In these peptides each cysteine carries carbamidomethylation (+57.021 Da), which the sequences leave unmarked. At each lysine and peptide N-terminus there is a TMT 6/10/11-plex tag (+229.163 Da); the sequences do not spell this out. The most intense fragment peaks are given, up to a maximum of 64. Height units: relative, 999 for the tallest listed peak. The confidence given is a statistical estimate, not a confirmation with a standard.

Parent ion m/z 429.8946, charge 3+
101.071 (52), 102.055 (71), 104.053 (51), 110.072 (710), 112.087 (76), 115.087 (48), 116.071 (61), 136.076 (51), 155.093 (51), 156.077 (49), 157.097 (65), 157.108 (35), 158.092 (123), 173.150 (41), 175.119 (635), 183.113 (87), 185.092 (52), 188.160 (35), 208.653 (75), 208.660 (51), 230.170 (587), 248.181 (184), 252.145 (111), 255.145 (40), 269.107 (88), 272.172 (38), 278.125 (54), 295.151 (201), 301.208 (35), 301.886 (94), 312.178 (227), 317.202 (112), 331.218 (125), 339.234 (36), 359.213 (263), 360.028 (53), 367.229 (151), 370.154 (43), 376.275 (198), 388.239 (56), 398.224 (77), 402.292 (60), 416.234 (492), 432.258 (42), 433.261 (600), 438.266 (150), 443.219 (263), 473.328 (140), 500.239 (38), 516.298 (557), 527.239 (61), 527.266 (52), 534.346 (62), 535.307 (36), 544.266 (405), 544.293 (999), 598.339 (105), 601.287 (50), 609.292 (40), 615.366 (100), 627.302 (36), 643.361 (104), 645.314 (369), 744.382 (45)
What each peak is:
- 175.119: y(1) +R
- 312.178: y(2) +H
- 443.219: y(3) +M
- 544.266: y(4) +T
- 645.314: y(5) +T
- 744.382: y(6) +V
- 359.213: b(1) +E
- 416.234: b(2) +G
- 544.293: b(3) +Q
- 643.361: b(4) +V
- 157.108: y(1)-H2O
- 158.092: y(1)-NH3
- 295.151: y(2)-NH3
- 527.239: y(4)-NH3
- 627.302: y(5)-H2O
- 398.224: b(2)-H2O
- 527.266: b(3)-NH3
- 331.218: a(1)
- 388.239: a(2)
- 516.298: a(3)
- 615.366: a(4)
- 269.107: int(MH)
- 370.154: int(TMH)
- 101.071: imm Q
- 102.055: imm E
- 104.053: imm M
- 110.072: imm H
- 112.087: imm R-NH3
- 230.170: tag ion
Ranking:
* EGQVTTMHR, probability 99%
Mods: only the fixed ones | Chemical formula: C50[13C]4H91N16[15N]O17S | Mass error: +1.2 ppm | Matched intensity: 69% | Backbone bonds with an ion: 8 of 8 | Species: Mus musculus | Order not shown by the fragments: none

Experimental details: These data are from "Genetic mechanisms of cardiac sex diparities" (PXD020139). Species of origin: Mus musculus. Recorded for this sample: material: heart; mixed conditions: sexes and strains or genotypes in one TMT set; fraction: 3. The protease used was trypsin. MS instrument: Q Exactive HF | fragmentation: HCD.